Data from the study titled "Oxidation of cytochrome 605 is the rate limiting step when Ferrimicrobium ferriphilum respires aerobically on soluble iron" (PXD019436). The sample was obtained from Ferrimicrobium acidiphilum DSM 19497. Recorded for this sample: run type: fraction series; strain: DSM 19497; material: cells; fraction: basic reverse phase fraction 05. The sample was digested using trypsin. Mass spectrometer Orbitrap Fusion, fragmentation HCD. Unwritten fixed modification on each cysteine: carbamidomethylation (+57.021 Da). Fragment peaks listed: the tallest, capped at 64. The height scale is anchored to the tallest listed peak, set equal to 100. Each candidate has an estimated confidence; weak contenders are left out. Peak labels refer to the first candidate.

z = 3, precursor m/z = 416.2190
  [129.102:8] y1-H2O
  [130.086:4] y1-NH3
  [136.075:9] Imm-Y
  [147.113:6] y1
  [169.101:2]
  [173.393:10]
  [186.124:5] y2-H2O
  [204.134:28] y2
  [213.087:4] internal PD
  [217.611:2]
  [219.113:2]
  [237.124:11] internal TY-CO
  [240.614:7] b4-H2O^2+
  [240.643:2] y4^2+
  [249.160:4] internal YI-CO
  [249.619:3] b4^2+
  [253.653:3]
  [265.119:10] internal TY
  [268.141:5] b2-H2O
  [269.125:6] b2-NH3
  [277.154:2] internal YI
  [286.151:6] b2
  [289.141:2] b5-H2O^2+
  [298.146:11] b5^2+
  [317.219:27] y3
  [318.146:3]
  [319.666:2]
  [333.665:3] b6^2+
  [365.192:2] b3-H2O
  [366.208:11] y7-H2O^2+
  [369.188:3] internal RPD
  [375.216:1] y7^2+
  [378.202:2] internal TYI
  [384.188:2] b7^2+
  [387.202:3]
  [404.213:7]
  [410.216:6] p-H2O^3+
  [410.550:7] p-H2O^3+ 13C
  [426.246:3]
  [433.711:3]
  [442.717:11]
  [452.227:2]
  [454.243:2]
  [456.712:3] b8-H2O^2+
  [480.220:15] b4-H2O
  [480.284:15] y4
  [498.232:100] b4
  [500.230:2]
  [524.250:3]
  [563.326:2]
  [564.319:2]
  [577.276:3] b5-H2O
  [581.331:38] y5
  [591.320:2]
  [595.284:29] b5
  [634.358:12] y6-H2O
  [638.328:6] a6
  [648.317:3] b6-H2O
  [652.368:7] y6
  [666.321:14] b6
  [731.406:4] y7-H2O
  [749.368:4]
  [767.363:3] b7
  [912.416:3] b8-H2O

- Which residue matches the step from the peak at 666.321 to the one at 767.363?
  The distance between the peaks is 101.042, which fits the residue mass of threonine (T), 101.048.

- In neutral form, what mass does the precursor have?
  The m/z less the proton mass (1.00728), all multiplied by 3, is 1245.635 Da.

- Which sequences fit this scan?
  ERPDPATYIGK
Conf.: firm, 99%
Lower-ranked matches: none close

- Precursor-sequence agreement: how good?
  Theory gives m/z 416.2191; the error is then -0.1 ppm.

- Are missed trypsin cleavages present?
  Missed sites: 0.